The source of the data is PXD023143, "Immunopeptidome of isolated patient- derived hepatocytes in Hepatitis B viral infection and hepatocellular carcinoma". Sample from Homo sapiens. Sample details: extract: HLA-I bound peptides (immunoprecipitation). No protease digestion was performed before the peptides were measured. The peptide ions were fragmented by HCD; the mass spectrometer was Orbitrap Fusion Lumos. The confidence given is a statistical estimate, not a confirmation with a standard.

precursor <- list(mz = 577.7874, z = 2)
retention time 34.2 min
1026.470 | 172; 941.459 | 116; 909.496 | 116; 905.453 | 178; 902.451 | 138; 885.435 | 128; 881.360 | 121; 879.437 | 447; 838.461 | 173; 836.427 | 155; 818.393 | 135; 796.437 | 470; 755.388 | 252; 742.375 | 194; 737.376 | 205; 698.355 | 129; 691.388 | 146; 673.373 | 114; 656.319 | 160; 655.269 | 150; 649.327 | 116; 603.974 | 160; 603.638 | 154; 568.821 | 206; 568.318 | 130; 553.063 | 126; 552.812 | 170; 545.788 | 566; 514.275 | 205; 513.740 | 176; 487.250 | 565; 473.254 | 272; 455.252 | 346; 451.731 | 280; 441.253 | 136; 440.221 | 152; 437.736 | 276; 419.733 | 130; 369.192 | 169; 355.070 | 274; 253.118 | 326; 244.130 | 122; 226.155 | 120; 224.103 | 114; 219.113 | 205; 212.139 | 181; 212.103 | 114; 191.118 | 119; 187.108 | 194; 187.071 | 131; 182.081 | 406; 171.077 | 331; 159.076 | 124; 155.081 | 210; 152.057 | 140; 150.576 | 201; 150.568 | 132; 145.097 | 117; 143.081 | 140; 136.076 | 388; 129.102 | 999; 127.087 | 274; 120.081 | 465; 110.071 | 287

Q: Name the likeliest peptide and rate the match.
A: KM(ox)HDKVFAY
Confidence: 99%

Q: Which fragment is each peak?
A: p-CH4SO^2 (545.788); b8^2 (487.250); Imm-F (120.081); y7 (879.437); y1 (182.081); Imm-Y (136.076); y2 (253.118); Imm-H (110.071); b7^2 (451.731); b6 (755.388); b6-H2O (737.376); y6 (742.375); b2-CH4SO (212.139); y8^2 (513.740); b7-CH4SO (838.461); y8 (1026.470); b6-H2O^2 (369.192); b5 (656.319); y7^2 (440.221); b6-CH4SO (691.388); b7 (902.451); b7-NH3 (885.435); b8-CH4SO (909.496)